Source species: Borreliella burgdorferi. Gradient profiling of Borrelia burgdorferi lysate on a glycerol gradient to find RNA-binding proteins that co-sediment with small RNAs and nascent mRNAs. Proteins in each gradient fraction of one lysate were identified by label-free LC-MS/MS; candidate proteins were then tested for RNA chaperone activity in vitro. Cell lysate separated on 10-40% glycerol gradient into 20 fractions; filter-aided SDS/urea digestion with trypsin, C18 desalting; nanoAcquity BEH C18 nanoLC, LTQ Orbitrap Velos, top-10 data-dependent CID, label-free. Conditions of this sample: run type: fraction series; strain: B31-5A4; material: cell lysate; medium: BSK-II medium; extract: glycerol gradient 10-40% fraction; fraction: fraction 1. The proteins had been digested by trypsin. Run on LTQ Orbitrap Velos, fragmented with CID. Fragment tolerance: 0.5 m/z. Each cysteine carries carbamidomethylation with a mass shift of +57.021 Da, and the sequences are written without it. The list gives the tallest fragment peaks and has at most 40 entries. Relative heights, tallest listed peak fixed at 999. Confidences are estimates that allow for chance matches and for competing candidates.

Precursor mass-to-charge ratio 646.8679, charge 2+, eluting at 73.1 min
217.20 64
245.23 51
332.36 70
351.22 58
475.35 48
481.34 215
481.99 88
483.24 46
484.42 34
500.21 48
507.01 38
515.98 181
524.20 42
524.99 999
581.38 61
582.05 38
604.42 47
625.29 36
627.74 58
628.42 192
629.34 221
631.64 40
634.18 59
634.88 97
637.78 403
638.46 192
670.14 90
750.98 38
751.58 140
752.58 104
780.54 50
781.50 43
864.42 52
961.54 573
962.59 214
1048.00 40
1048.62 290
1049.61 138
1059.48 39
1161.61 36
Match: MLSPIFEKLSK
Confidence in the match: 0.99
Lower-ranked matches: none found
Mods: none
Elemental formula: C60H101N13O16S
Calculated mass: 1291.7210 Da
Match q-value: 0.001
Species: Borreliella burgdorferi
Neutral mass: 1291.721 Da
Marked peaks:
217.20 64 n/a
245.23 51 b2+
332.36 70 b3+
351.22 58 n/a
475.35 48 y4+
481.34 215 y8++
481.99 88 n/a
483.24 46 n/a
484.42 34 n/a
500.21 48 n/a
507.01 38 n/a
515.98 181 y9-H2O++
524.20 42 b5-H2O+
524.99 999 y9++
581.38 61 y10++
582.05 38 n/a
604.42 47 y5+
625.29 36 n/a
627.74 58 n/a
628.42 192 n/a
629.34 221 n/a
631.64 40 n/a
634.18 59 n/a
634.88 97 n/a
637.78 403 precursor-H2O++
638.46 192 n/a
670.14 90 n/a
750.98 38 n/a
751.58 140 y6+
752.58 104 n/a
780.54 50 n/a
781.50 43 n/a
864.42 52 y7+
961.54 573 y8+
962.59 214 y8+ isotope
1048.00 40 n/a
1048.62 290 y9+
1049.61 138 y9+ isotope
1059.48 39 b9+
1161.61 36 y10+